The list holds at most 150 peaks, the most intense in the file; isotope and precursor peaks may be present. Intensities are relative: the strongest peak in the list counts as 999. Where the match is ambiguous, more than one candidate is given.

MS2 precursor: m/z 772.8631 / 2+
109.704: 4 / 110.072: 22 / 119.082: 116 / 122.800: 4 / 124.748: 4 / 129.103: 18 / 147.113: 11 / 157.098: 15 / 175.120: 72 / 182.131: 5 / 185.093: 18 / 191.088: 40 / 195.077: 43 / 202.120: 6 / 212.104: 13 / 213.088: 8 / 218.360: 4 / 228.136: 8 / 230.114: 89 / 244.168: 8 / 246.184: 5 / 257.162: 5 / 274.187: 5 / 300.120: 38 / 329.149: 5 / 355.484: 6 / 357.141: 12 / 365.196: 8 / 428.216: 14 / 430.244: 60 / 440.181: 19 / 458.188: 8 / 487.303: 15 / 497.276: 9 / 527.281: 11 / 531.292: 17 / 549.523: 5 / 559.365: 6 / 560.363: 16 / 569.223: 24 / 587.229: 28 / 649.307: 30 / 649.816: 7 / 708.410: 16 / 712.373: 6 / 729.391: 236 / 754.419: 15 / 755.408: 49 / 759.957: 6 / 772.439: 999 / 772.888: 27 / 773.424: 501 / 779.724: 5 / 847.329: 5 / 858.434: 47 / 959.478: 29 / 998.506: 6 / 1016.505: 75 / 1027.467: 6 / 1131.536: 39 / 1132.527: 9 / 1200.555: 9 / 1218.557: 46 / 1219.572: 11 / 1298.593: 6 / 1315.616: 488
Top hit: TQPSDGTEPTTPGTR 99%
Theoretical neutral mass: 1543.7114 Da | Bond coverage: 10 of 14 | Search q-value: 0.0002 | Species: Streptomyces rimosus
Assignments: {"1315.616": "y13", "729.391": "y7", "230.114": "b2", "1016.505": "y10", "175.120": "y1", "430.244": "y4", "858.434": "y8", "1218.557": "y12", "1131.536": "y11", "300.120": "internal-PSD", "649.307": "y13-H2O^2+", "959.478": "y9", "587.229": "internal-PSDGTE", "569.223": "b6-NH3", "185.093": "internal-PS", "531.292": "y5", "157.098": "internal-PS-CO", "212.104": "b2-H2O", "357.141": "internal-PSDG", "1200.555": "y12-H2O", "458.188": "internal-PSDGT", "213.088": "b2-NH3", "365.196": "y7^2+", "1298.593": "y13-NH3", "998.506": "y10-H2O", "712.373": "y7-NH3", "202.120": "a2"}

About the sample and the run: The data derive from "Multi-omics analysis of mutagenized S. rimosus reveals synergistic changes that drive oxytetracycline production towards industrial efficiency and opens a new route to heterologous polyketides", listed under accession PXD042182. Sample organism: Streptomyces rimosus subsp. rimosus. Sample conditions: material: cells. Proteolytic enzyme: trypsin. The data come from Q Exactive HF. Where isotope peaks gave a fragment's charge, it was converted to its singly charged m/z.